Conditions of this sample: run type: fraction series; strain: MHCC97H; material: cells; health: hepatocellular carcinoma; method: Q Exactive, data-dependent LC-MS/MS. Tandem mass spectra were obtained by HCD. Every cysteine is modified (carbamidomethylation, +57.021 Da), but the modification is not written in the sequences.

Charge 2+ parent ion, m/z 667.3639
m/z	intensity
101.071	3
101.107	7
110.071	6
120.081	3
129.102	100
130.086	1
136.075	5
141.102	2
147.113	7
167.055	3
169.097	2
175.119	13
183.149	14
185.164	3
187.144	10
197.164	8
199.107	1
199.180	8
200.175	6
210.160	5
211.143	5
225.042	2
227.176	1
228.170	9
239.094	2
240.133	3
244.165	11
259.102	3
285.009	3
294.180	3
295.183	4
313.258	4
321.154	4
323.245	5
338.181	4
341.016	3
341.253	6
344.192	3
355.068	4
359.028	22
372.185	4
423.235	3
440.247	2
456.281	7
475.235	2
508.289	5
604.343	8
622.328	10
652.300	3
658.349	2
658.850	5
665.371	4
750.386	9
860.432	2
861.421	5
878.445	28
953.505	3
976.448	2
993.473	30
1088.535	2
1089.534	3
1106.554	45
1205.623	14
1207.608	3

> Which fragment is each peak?
175.119: y(1) +R
338.181: y(2) +Y
508.289: y(4) +GL
622.328: y(5) +N
750.386: y(6) +Q
878.445: y(7) +Q
993.473: y(8) +D
1106.554: y(9) +I
1205.623: y(10) +V
228.170: b(2) +KV
341.253: b(3) +I
456.281: b(4) +D
321.154: y(2)-NH3
861.421: y(7)-NH3
976.448: y(8)-NH3
1089.534: y(9)-NH3
210.160: b(2)-H2O
211.143: b(2)-NH3
323.245: b(3)-H2O
101.107: a(1)
200.175: a(2)
313.258: a(3)
658.850: precursor-NH3^2
101.071: immonium Q
136.075: immonium Y

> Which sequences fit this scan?
KVIDQQNGLYR
Confidence in the match: 0.99

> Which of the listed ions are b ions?
b2, b3 and b4.

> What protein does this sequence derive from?
Replication protein A 70 kDa DNA-binding subunit (RPA1, P27694), residues 489 to 499.

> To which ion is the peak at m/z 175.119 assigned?
That peak, m/z 175.119, is y(1): the last residue (R), charge 1+.